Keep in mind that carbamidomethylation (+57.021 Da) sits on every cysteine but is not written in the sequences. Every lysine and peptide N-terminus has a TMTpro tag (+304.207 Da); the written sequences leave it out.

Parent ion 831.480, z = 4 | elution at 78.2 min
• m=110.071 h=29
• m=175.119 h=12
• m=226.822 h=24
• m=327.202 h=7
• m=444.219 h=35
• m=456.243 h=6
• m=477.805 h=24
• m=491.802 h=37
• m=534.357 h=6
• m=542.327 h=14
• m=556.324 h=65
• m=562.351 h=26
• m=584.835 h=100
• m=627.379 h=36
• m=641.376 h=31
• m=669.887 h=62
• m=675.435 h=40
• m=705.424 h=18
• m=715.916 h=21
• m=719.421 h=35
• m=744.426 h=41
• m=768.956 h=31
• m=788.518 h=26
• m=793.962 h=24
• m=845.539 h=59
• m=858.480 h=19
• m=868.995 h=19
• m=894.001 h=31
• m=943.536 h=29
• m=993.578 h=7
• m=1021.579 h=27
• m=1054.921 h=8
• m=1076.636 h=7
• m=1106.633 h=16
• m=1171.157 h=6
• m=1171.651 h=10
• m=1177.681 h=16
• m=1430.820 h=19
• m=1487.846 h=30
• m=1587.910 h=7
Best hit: TGVILGHEGIGVVAEVGPGVTSLKPGDR
Conf.: 99%
Modifications: only the fixed ones | Calculated mass: 3321.8906 Da | Measured neutral mass: 3321.891 Da
Interpreted peaks:
110.071: Imm-H
175.119: y1
327.202: int. GIGV
444.219: y4
491.802: b7^2
534.357: a3
556.324: b8^2
562.351: b3
584.835: b9^2
641.376: b10^2
669.887: b11^2
675.435: b4
715.916: y11^2
719.421: b12^2
744.426: y12^2
768.956: b13^2
788.518: b5
793.962: y13^2
845.539: b6
858.480: y14^2
868.995: b15^2
894.001: y15^2
943.536: y16^2
1021.579: y18^2
1076.636: y7
1106.633: y20^2
1171.157: y21^2
1171.651: y21^2+i
1177.681: y8
1430.820: y11
1487.846: y12

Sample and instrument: The protease used was trypsin. Note that the instrument was Orbitrap Fusion Lumos.